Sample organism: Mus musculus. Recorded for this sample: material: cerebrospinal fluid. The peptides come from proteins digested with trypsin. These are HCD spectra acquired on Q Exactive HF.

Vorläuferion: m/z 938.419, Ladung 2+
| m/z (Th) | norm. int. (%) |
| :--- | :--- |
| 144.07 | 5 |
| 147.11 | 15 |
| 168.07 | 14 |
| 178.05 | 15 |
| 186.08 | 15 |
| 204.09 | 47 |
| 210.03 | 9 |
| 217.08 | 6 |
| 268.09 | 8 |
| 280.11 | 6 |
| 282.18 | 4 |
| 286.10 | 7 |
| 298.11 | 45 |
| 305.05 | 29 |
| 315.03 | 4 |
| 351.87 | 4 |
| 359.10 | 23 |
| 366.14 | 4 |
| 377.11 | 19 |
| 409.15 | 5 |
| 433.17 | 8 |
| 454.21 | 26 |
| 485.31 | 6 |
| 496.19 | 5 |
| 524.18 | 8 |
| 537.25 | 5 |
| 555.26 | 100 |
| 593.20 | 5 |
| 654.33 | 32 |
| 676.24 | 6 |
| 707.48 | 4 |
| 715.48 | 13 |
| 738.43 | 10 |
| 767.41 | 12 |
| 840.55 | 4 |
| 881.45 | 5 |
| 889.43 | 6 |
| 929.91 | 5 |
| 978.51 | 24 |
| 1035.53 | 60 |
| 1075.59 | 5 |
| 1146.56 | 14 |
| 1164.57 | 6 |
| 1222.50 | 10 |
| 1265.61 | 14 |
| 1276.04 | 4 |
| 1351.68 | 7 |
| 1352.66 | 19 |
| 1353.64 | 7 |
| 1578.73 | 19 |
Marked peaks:
555.26  y_4
1035.53  y_9
298.11  y_2
654.33  y_5
454.21  y_3
978.51  y_8
359.10  b_3-H2O
1352.66  y_12
377.11  b_3
1578.73  b_14
147.11  y_1
1265.61  y_11
1146.56  y_10-H2O
767.41  y_6
1222.50  b_11
524.18  b_4
217.08  b_2
1164.57  y_10
881.45  y_7
537.25  y_4-H2O
929.91  p-NH3(2+)
496.19  a_4
409.15  internal TC(+57.02)F
593.20  b_5-H2O
First choice: DTC(+57.02)FSTEGPNLVTRC(+47.98)K
Reliability: 90%
Mods: carbamidomethylation on C3 and trioxidation on C15 | Formula: C75H122N22O30S2 | Matched intensity: 66% | Backbone bonds with an ion: 14 of 15 | Protein match: Albumin (Alb, P07724) | Species: Mus musculus